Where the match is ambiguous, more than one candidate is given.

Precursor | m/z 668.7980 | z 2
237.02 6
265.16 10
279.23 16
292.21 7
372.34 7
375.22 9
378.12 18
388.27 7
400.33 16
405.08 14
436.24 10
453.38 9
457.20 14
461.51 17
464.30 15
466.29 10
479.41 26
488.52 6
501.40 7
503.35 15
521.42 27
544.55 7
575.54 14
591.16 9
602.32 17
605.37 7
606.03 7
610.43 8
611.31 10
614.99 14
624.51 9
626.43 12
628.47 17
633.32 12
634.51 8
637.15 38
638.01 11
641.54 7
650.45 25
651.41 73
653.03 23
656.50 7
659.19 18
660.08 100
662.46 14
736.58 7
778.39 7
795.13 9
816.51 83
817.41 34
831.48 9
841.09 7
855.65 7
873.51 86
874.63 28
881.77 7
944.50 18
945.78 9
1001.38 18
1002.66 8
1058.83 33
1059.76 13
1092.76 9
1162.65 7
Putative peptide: M(ox)MGGAGPGSSLEAR - 65%; or MM(ox)GGAGPGSSLEAR - 35%
Source protein: Protein Wiz (WIZ, O95785)
Protein positions: 1113-1126
What each peak is (first sequence): b2 at 279.23, y3 or b4-H2O at 375.22, a5 at 436.24, b5 at 464.30, y4 at 488.52, y11++ at 501.40, b6-H2O at 503.35, b6 at 521.42, y5 at 575.54, precursor-H2O++ at 660.08, y6 at 662.46, y8 at 816.51, y8 isotope at 817.41, b10-H2O at 831.48, y9-H2O at 855.65, y9 at 873.51, y9 isotope at 874.63, y10 or b11-H2O at 944.50, y11 at 1001.38, y12 at 1058.83, y12 isotope at 1059.76, b13 at 1162.65

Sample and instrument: The sample derives from Homo sapiens. The digesting enzyme was trypsin. How were the spectra acquired? On LTQ Orbitrap Velos, using CID. Fragments were measured at unit resolution, so match them within 0.5 m/z.